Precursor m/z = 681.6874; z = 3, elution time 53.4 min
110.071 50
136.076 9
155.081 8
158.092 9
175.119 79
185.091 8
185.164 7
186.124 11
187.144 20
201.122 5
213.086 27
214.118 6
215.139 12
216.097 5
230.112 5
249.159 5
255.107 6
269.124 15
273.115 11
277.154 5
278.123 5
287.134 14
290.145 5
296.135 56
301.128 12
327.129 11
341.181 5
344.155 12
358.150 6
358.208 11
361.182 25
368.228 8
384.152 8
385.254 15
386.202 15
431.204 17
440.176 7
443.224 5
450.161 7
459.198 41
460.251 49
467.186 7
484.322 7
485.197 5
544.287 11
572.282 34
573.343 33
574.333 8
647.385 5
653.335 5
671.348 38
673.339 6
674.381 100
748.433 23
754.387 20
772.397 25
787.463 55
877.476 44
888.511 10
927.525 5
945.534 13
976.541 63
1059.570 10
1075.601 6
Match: TGHYIVTPDNGTLTLVADR
Est. probability: 0.99
Also possible: none
Modifications: none
Chemical formula: C89H143N25O30
Calculated mass: 2042.0433 Da
Matched intensity: 71%
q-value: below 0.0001
Fragment matches:
110.07: H immonium
136.08: Y immonium
158.09: y1-NH3
175.12: y1
185.09: int. PD-CO
187.14: int. TL-CO
201.12: int. VT
213.09: int. PD
215.14: int. TL
249.16: int. YI-CO
273.12: y2-NH3
277.15: int. YI
278.12: b3-H2O
290.15: y2
296.14: b3
301.13: int. HY
327.13: int. PDN
344.16: y3-NH3
358.15: int. GHY
361.18: y3
384.15: int. PDNG
431.20: a4
443.22: y4-NH3
459.20: b4
460.25: y4
485.20: int. PDNGT
544.29: a5
572.28: b5
653.34: b6-H2O
671.35: b6
674.38: y6
754.39: b7-H2O
772.40: b7
787.46: y7
888.51: y8
927.53: y9-H2O
945.53: y9
1059.57: y10
Looks chimeric with: ATNVVETYVPIR [z=2] - b3 287.13, y3 385.25, b4 386.20, y4 484.32, y5 647.39, y6 748.43, y7 877.48, y8 976.54

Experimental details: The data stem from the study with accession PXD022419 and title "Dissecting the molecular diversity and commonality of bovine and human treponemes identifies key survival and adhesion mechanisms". Cleavage enzyme: trypsin. The peptides were measured on Q Exactive.